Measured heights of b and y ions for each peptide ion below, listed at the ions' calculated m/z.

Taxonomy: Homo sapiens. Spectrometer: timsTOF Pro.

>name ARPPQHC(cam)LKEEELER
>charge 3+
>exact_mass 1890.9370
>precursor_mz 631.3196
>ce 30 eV
# peak_mz,Relative,assignment
304.162,45,y2
344.188,56,b6^2+
417.246,47,y3
424.203,69,b7^2+
466.738,41,y7^2+
480.745,25,b8^2+
523.280,42,y8^2+
544.793,45,b9^2+
546.288,31,y4
550.310,19,b5
603.295,100,y9^2+
609.314,30,b10^2+
675.331,23,y5
687.369,58,b6
804.373,76,y6
832.907,46,y13^2+
847.399,48,b7
859.420,27,b14^2+
932.468,20,y7
1045.552,31,y8
1205.583,32,y9

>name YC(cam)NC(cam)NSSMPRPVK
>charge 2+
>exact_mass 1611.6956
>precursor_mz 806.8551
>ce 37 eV
# peak_mz,Relative,assignment
324.101,80,b2
343.234,39,y3
438.144,42,b3
596.388,100,y5
598.175,34,b4
727.428,46,y6
814.460,46,y7
901.492,52,y8
1466.597,10,b12

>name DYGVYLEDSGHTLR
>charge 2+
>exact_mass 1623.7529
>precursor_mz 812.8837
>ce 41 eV
# peak_mz,Relative,assignment
279.098,19,b2
288.203,13,y2
336.119,100,b3
389.251,17,y3
435.187,26,b4
526.310,10,y4
583.331,14,y5
598.251,37,b5
670.363,33,y6
711.335,14,b6
785.390,45,y7
840.377,7,b7
914.433,18,y8
955.404,16,b8
1027.517,22,y9
1190.580,27,y10
1289.648,10,y11
1346.670,17,y12